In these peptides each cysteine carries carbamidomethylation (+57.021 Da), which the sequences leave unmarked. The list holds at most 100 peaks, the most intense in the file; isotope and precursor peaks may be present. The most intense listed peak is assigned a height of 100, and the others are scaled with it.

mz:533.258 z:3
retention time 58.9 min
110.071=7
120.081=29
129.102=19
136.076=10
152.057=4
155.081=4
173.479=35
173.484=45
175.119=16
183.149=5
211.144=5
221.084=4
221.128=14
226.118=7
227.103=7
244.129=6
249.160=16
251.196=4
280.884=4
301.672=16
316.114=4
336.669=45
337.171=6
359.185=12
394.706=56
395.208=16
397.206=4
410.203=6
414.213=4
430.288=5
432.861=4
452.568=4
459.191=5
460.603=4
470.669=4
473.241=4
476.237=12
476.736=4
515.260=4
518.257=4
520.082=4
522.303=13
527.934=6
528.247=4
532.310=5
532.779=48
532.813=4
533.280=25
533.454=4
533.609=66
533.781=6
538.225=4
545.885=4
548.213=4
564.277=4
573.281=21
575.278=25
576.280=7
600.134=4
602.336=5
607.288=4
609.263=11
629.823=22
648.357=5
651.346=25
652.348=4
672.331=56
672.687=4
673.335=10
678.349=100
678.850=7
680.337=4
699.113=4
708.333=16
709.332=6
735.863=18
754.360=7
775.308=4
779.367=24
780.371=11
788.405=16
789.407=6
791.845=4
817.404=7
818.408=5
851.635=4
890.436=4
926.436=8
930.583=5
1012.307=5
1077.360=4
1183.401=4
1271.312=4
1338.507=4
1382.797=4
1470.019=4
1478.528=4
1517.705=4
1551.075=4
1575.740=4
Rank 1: AEAHEAVAFPGEVDR [99%]
Chemical formula: C69H104N20O24; Monoisotopic mass: 1596.7532 Da; Backbone bonds with an ion: 8 of 14; Taxon: Chlamydomonas reinhardtii
Fragment ions: imm. H (110.07) | imm. F (120.08) | y1 (175.12) | a3 (244.13) | y6^2+ (336.67) | y6^2+ M+1 (337.17) | y7^2+ (410.20) | y4 (518.26) | b5 (538.23) | y5 (575.28) | y5 M+1 (576.28) | b6 (609.26) | y6 (672.33) | y6 M+1 (673.34) | a7 (680.34) | b7 (708.33) | b7 M+1 (709.33) | b8 (779.37) | b8 M+1 (780.37) | y8 (890.44) | b9 (926.44)

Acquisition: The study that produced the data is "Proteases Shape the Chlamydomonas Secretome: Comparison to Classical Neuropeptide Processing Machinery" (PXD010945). Derived from Chlamydomonas reinhardtii. Recorded for this sample: material: soluble secretome of mating gametes; extract: SDS-PAGE gel slice, tryptic digest. The enzyme used for digestion was trypsin. Instrument used: Orbitrap Fusion. Fragmentation used: HCD.